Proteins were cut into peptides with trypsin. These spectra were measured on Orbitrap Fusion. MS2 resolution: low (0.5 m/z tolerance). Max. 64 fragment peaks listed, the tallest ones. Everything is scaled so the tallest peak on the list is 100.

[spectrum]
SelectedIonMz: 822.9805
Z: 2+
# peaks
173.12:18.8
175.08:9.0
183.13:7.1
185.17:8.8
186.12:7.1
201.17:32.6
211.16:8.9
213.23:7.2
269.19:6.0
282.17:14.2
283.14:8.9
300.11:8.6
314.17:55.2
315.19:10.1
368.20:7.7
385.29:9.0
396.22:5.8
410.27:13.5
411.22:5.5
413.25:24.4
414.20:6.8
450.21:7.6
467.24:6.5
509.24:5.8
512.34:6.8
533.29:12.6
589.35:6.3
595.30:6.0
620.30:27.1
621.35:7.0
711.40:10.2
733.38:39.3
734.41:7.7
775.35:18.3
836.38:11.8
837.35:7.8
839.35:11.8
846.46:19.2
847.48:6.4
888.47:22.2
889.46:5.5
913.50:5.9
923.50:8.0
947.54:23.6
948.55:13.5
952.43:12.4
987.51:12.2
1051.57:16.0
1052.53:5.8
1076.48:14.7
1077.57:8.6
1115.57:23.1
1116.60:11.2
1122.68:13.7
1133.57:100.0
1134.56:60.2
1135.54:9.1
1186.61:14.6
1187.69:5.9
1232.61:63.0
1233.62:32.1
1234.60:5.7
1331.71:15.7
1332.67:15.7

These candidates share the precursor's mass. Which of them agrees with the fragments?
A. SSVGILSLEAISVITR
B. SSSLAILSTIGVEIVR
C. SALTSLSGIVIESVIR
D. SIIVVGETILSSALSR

D

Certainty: almost certain
Interpreted peaks:
a2: 173.12
y1: 175.08
b2-H2O: 183.13
b2: 201.17
b3: 314.17
a4: 385.29
b4-NH3: 396.22
b4: 413.25
b4 iso1: 414.20
b5: 512.34
y5: 533.29
y6: 620.30
y6 iso1: 621.35
y7: 733.38
y7 iso1: 734.41
y8: 846.46
y8 iso1: 847.48
y9: 947.54
y9 iso1: 948.55
y10: 1076.48
y10 iso1: 1077.57
y11-H2O: 1115.57
y11: 1133.57
y11 iso1: 1134.56
y12: 1232.61
y12 iso1: 1233.62
y13: 1331.71
y13 iso1: 1332.67